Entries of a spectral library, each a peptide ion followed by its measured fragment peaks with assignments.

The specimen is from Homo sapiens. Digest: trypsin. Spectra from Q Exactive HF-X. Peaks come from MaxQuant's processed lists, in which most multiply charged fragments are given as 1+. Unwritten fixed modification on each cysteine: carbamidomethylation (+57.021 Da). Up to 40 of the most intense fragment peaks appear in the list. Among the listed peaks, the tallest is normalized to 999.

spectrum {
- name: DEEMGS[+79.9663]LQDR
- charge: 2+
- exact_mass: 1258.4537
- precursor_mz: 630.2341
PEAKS
203.07 [14]
215.10 [21]
217.08 [191] [a2]
233.10 [16]
243.08 [21]
245.08 [219] [b2]
272.17 [35]
278.19 [50]
287.16 [24]
290.15 [33] [y2]
329.17 [28] [y6-H3PO4^2]
346.14 [29]
356.11 [25] [b3-H2O]
364.15 [34]
374.12 [107] [b3]
418.20 [59] [y3]
450.21 [24]
454.21 [20]
531.29 [47] [y4]
534.29 [18]
546.80 [28]
564.26 [26]
571.82 [16]
582.32 [19]
589.83 [28]
600.31 [38] [y5-H3PO4]
632.25 [32]
657.33 [379] [y6-H3PO4]
755.31 [20] [y6]
764.34 [17]
788.37 [237] [y7-H3PO4]
883.47 [47]
886.35 [32] [y7]
889.48 [51]
899.40 [74]
917.42 [139] [y8-H3PO4]
1143.63 [74]
1160.65 [999]
1258.63 [128]
1263.50 [25]
}
ID confidence: 99%

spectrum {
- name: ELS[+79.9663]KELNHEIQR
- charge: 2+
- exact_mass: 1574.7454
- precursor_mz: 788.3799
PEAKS
215.14 [17] [a2]
230.08 [33]
234.15 [20]
261.17 [18]
277.19 [60]
278.19 [791]
301.11 [38]
303.18 [26] [y2]
381.21 [13]
416.26 [22] [y3]
422.24 [28]
452.29 [48]
456.22 [47]
533.28 [16]
545.31 [39] [y4]
551.29 [23]
569.29 [21] [b5-H3PO4]
682.37 [63] [y5]
691.33 [19]
697.36 [26]
722.88 [15]
731.88 [15]
770.40 [15]
781.39 [13]
796.41 [86] [y6]
857.45 [13]
909.49 [116] [y7]
979.53 [22]
1022.52 [60]
1038.53 [109] [y8]
1076.50 [48]
1166.63 [85] [y9]
1218.63 [43]
1235.65 [223] [y10-H3PO4]
1348.73 [27] [y11-H3PO4]
1442.74 [139]
1459.77 [999]
1477.77 [737]
1495.77 [39]
1557.75 [101]
}
ID confidence: 99%

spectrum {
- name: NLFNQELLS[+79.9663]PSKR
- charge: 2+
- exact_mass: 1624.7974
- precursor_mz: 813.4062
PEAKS
200.05 [42]
200.14 [452] [a2]
228.13 [248] [b2]
284.14 [51]
372.15 [56] [int. NQE]
375.20 [228] [b3]
487.30 [390] [y4]
556.32 [142] [y5-H3PO4]
600.28 [46] [b5-NH3]
654.30 [104] [y5]
669.41 [295] [y6-H3PO4]
715.39 [47]
746.35 [57] [b6]
748.38 [59]
756.90 [48]
767.38 [49] [y6]
782.49 [265] [y7-H3PO4]
850.41 [122]
880.48 [64] [y7]
911.53 [285] [y8-H3PO4]
948.39 [80]
1022.57 [79]
1039.59 [112] [y9-H3PO4]
1040.58 [49]
1120.55 [92] [y9-NH3]
1136.62 [66]
1153.64 [597] [y10-H3PO4]
1199.50 [66]
1248.58 [50]
1251.61 [89] [y10]
1283.67 [180]
1300.70 [665] [y11-H3PO4]
1398.68 [110] [y11]
1413.79 [105] [y12-H3PO4]
1423.77 [102]
1453.71 [84]
1493.78 [65]
1510.81 [320]
1527.83 [999]
1626.82 [144]
}
ID confidence: 98%